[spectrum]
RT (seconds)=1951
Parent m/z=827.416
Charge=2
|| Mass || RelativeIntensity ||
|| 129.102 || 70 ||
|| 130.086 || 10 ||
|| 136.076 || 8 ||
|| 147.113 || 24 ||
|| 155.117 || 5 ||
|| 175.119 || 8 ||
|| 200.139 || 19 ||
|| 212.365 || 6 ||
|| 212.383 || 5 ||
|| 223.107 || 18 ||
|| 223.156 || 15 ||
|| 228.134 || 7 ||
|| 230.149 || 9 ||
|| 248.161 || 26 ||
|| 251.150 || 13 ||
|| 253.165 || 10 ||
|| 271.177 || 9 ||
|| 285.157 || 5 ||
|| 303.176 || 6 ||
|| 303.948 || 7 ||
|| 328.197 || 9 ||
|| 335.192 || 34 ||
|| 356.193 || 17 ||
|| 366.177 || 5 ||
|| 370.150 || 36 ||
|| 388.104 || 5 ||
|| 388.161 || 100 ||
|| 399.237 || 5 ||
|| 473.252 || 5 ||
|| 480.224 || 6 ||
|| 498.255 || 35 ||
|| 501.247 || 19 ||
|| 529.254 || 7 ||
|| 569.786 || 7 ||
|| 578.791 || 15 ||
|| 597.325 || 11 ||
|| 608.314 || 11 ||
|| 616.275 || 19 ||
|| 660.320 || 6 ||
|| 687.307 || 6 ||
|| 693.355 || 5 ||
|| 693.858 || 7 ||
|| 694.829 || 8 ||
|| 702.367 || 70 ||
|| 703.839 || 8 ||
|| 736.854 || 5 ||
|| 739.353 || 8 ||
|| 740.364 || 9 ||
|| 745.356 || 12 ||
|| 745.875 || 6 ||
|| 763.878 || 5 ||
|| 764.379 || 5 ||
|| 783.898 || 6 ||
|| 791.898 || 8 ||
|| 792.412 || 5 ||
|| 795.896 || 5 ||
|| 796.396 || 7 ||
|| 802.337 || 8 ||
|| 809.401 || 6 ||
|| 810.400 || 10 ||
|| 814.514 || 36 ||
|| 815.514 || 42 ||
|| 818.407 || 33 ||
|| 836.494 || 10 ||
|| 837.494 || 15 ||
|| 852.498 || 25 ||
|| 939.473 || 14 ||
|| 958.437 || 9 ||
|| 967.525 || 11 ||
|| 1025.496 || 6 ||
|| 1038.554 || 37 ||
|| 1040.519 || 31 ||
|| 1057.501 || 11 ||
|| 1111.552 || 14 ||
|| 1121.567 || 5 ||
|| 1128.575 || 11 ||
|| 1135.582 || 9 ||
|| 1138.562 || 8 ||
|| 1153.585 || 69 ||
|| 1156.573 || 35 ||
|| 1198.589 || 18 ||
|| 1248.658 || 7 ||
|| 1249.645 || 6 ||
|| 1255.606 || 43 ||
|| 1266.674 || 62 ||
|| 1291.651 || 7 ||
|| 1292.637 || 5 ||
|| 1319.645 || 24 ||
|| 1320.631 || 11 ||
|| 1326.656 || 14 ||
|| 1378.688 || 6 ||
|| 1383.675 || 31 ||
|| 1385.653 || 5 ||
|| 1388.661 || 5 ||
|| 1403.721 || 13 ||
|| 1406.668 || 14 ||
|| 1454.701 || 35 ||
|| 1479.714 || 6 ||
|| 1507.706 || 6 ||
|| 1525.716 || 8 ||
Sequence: SYHIDADRVVYSTK
Estimated confidence: firm
Modified residues: none; Chemical formula: C73H112N20O24; Calculated mass: 1652.8158 Da; From protein: AMP deaminase 1 (Ampd1, Q3V1D3); Neutral mass: 1652.817 Da
Fragment matches: 147.11 (y1+) | 248.16 (y2+) | 335.19 (y3+) | 498.26 (y4+) | 597.33 (y5+) | 852.50 (y7+) | 967.53 (y8+) | 1038.55 (y9+) | 1153.59 (y10+) | 1266.67 (y11+) | 1403.72 (y12+) | 702.37 (y12++) | 783.90 (y13++) | 388.16 (b3+) | 501.25 (b4+) | 616.28 (b5+) | 687.31 (b6+) | 802.34 (b7+) | 958.44 (b8+) | 1057.50 (b9+) | 529.25 (b9++) | 1156.57 (b10+) | 578.79 (b10++) | 1319.65 (b11+) | 660.32 (b11++) | 1406.67 (b12+) | 703.84 (b12++) | 1507.71 (b13+) | 129.10 (y1-H2O+) | 130.09 (y1-NH3+) | 230.15 (y2-H2O+) | 1135.58 (y10-H2O+) | 1248.66 (y11-H2O+) | 1249.65 (y11-NH3+) | 693.36 (y12-H2O++) | 693.86 (y12-NH3++) | 370.15 (b3-H2O+) | 1138.56 (b10-H2O+) | 569.79 (b10-H2O++) | 1388.66 (b12-H2O+) | 694.83 (b12-H2O++) | 745.36 (b13-H2O++) | 223.11 (a2+) | 473.25 (a4+) | 1128.58 (a10+) | 1479.71 (a13+) | 818.41 (precursor-H2O++) | 223.16 (HI-CO internal) | 251.15 (HI internal) | 366.18 (HID internal) | 136.08 (Y immonium)
Probable second peptide in the scan: AKAGAGSATLSMAYAGAR [z=2] - 175.12 (y1+) | 200.14 (b2+) | 271.18 (b3+) | 303.18 (y3+) | 328.20 (b4+) | 399.24 (b5+) | 608.31 (y6+) | 739.35 (y7+) | 939.47 (y9+) | 1040.52 (y10+) | 1111.55 (y11+) | 1198.59 (y12+) | 1255.61 (y13+) | 1383.68 (y15+) | 1454.70 (y16+)

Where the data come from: This one is from Mus musculus. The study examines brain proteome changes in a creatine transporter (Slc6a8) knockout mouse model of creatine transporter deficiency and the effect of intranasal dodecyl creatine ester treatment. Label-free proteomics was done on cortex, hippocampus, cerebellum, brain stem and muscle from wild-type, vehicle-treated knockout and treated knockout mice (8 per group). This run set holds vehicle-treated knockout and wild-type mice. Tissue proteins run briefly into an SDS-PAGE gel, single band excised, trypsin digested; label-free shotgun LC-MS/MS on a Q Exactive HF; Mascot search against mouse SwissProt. Protease: trypsin. Mass spectrometer Q Exactive HF, fragmentation HCD.